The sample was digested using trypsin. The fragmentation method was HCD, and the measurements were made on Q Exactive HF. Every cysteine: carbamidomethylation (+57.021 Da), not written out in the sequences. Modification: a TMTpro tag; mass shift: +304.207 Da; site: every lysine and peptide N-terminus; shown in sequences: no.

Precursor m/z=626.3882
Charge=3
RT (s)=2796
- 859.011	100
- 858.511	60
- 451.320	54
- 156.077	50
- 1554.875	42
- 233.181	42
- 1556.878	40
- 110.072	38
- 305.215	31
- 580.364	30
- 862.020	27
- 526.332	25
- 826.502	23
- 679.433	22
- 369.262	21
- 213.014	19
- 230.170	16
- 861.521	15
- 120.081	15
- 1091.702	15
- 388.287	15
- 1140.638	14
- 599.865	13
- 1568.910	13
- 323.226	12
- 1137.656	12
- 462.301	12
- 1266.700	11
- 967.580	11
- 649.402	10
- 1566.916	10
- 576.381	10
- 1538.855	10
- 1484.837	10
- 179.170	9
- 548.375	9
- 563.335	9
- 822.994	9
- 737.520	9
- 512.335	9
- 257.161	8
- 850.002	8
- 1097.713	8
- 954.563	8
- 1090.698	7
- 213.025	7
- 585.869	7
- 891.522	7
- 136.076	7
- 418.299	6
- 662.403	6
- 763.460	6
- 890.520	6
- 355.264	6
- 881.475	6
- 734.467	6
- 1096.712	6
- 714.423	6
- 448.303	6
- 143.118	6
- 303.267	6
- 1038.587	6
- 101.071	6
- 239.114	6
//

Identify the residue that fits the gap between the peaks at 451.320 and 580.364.
The match is glutamate (E): gap 129.044, residue mass 129.043.

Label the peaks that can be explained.
Q immonium 101.071 | F immonium 120.081 | cleaved tag 305.215 | b1(2+) 369.262 | y1 451.320 | b2(2+) 462.301 | b3(2+) 526.332 | y2-NH3 563.335 | y2 580.364 | b4(2+) 599.865 | b5(2+) 649.402 | y3-NH3 662.403 | y3 679.433 | b1 737.520 | y4 826.502 | y5 954.563 | y6 1140.638

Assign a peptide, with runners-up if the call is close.
KWQFVEK (prob. 99%)

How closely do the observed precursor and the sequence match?
Expected m/z 626.3870; deviation +1.9 ppm.

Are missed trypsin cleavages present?
1 (after K1).

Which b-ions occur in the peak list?
b1, b2, b3, b4 and b5.